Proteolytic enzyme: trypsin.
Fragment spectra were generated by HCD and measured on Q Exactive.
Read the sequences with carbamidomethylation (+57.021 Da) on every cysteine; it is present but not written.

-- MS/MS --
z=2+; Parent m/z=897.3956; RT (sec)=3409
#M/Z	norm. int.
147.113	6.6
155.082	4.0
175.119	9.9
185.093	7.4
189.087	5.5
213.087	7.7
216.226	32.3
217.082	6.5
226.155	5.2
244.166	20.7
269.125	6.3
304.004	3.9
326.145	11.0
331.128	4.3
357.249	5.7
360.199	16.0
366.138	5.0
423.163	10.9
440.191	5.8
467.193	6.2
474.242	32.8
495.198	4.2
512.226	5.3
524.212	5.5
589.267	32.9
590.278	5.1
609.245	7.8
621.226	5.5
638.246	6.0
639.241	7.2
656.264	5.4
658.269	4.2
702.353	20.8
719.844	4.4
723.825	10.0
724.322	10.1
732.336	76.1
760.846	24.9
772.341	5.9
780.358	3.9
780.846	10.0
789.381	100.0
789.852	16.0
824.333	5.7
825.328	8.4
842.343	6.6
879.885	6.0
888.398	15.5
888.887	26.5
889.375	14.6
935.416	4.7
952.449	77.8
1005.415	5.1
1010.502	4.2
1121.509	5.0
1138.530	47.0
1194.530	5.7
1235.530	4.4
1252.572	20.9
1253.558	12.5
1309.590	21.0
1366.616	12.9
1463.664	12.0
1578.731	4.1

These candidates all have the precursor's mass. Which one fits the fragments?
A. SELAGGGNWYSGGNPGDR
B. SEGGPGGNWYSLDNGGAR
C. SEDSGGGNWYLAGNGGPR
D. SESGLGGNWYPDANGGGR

The peptide is SEGGPGGNWYSLDNGGAR (B). b and y ions matched: 2 for A, 19 for B, 2 for C and 3 for D.

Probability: 99%
Interpreted peaks:
155.082	int(GP)
175.119	y1
189.087	a2
217.082	b2
269.125	int(GGPG)
326.145	int(PGGN)
331.128	b4
360.199	y4
467.193	b6-H2O
474.242	y5
512.226	int(PGGNW)
524.212	b7-H2O
589.267	y6
638.246	b8-H2O
639.241	b8-NH3
656.264	b8
702.353	y7
723.825	y14-NH3^2+
724.322	y14-NH3^2+ M+1
732.336	y14^2+
760.846	y15^2+
780.358	y16-H2O^2+
780.846	y16-NH3^2+
789.381	y8
824.333	b9-H2O
842.343	b9
888.398	prec-H2O^2+
888.887	prec-NH3^2+
935.416	y9-NH3
952.449	y9
1005.415	b10
1121.509	y10-NH3
1138.530	y10
1252.572	y11
1309.590	y12
1366.616	y13
1463.664	y14